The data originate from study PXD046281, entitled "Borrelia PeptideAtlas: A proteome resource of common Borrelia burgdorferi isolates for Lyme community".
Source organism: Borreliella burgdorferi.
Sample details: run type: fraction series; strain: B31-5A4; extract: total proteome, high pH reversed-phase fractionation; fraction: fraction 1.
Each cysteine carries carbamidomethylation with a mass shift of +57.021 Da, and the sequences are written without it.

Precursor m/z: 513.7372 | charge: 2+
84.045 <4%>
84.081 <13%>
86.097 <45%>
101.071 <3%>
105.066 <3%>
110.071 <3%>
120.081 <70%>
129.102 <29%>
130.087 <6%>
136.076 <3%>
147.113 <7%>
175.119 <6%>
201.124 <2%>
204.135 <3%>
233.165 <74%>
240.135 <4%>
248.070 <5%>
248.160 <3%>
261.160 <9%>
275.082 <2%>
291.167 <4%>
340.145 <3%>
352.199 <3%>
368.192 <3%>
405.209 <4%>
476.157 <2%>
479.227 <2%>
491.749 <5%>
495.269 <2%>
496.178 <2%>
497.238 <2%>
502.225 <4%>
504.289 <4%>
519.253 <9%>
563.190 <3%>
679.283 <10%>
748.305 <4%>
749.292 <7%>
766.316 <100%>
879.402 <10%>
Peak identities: 84.081 imm(K-NH3), 86.097 imm(L/I), 120.081 imm(F), 129.102 y1-H2O, 130.087 y1-NH3, 147.113 y1, 201.124 internal IS, 204.135 y2, 233.165 a2, 248.070 internal SC, 261.160 b2, 275.082 internal CN, 291.167 y3, 340.145 y6^2, 405.209 y4, 476.157 internal SCNN, 502.225 y5-NH3, 519.253 y5, 679.283 y6, 748.305 y7-H2O, 749.292 y7-NH3, 766.316 y7, 879.402 y8
Peptide: FISCNNSGK (0.99)
PTMs: only the fixed ones; Elemental formula: C42H67N13O15S; Calculated monoisotopic mass: 1025.4600 Da; Precursor error: -0.2 ppm; Share of listed intensity explained: 88%; Cleavages seen: 8 of 8; Precursor neutral mass: 1025.460 Da; Order taken from the database: none